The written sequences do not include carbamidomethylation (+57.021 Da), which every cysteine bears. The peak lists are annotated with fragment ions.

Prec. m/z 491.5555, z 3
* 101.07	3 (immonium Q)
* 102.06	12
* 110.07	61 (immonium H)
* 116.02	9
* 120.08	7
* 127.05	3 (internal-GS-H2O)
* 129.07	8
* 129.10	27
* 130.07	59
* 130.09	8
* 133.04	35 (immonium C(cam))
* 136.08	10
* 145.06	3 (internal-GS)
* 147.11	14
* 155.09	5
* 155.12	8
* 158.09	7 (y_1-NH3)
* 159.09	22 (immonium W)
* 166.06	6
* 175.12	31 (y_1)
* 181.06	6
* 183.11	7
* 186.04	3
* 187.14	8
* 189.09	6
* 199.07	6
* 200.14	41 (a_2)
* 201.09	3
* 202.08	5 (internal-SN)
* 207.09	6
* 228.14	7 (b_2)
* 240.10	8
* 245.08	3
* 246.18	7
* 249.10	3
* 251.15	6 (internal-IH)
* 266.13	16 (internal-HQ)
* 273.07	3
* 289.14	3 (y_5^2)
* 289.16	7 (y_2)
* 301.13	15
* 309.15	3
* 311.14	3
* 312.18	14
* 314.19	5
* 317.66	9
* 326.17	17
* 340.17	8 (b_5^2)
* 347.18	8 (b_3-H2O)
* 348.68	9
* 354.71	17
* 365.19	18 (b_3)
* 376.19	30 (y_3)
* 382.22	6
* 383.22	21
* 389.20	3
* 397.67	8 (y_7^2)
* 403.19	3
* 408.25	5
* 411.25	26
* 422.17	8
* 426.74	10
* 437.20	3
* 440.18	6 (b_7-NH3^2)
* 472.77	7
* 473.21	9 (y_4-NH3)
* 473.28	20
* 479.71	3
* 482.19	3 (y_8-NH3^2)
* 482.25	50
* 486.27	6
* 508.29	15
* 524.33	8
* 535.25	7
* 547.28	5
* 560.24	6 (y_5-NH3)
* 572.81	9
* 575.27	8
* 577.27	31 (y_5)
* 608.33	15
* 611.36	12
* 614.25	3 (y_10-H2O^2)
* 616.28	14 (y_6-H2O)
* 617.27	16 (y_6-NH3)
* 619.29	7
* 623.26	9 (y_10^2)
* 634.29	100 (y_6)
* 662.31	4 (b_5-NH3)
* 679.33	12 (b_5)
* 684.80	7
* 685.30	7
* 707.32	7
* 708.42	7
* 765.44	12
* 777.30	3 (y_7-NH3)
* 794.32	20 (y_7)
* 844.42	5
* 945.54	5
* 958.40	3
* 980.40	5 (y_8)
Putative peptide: NIHQWCGSNSNR (near certain, 99%)
Mods: only the fixed ones; Mass error: +4.9 ppm; Explained intensity: 47%; Backbone bonds with an ion: 9 of 11; Protein: Gelsolin (GSN, P06396); Location: 223-234; Taxon: Homo sapiens; Measured neutral mass: 1471.645 Da

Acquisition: Organism: Homo sapiens. Conditions of this sample: strain: HUVEC; material: endothelial cell lysate immunoprecipitate; treatment: VEGF; time: 60 min; extract: control IP (mouse IgG); method: nanoLC-MS/MS Q Exactive, label-free DDA. Fragmentation by HCD.